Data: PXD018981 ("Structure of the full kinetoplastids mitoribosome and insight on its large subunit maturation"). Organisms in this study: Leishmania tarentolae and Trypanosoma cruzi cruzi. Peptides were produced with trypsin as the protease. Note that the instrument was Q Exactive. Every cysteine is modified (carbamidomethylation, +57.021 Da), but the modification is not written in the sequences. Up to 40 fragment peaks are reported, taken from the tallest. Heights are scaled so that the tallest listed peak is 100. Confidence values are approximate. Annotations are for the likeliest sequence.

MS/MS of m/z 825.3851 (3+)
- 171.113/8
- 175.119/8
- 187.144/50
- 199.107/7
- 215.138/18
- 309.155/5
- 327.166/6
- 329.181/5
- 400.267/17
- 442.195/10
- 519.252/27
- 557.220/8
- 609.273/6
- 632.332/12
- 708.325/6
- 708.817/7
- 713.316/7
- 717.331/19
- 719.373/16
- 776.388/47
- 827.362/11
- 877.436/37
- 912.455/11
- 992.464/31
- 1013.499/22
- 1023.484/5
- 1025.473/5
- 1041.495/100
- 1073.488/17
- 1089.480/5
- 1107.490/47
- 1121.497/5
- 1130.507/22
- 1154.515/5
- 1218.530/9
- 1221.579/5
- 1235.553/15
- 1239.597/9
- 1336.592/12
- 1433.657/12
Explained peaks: 175.119 is y1 +R; 519.252 is y4 +SQE; 632.332 is y5 +L; 719.373 is y6 +S; 776.388 is y7 +G; 877.436 is y8 +T; 992.464 is y9 +D; 1107.490 is y10 +D; 1235.553 is y11 +Q; 1336.592 is y12 +T; 1433.657 is y13 +P; 717.331 is y13^2+; 1073.488 is y19^2+; 1130.507 is y20^2+ +N; 215.138 is b2 +TL; 329.181 is b3 +N; 912.455 is b8; 1041.495 is b9 +E; 1239.597 is b11 +PT; 1089.480 is y10-H2O; 1218.530 is y11-NH3; 609.273 is y11-H2O^2+; 708.325 is y13-H2O^2+; 708.817 is y13-NH3^2+; 1121.497 is y20-H2O^2+; 1023.484 is b9-H2O; 1221.579 is b11-H2O; 187.144 is a2; 1013.499 is a9; 171.113 is int(PT-CO); 199.107 is int(PT); 309.155 is int(PTQ-H2O); 327.166 is int(PTQ); 442.195 is int(PTQD); 557.220 is int(PTQDD); 713.316 is int(PRNESE)
Match: TLNPRNESEPTQDDTGSLSQER (confidence 99%)
Mods: none | Elemental formula: C98H160N32O43 | Neutral mass: 2473.133 Da | Stretches of unproven order: T1-L2, P4-S8, S19-E21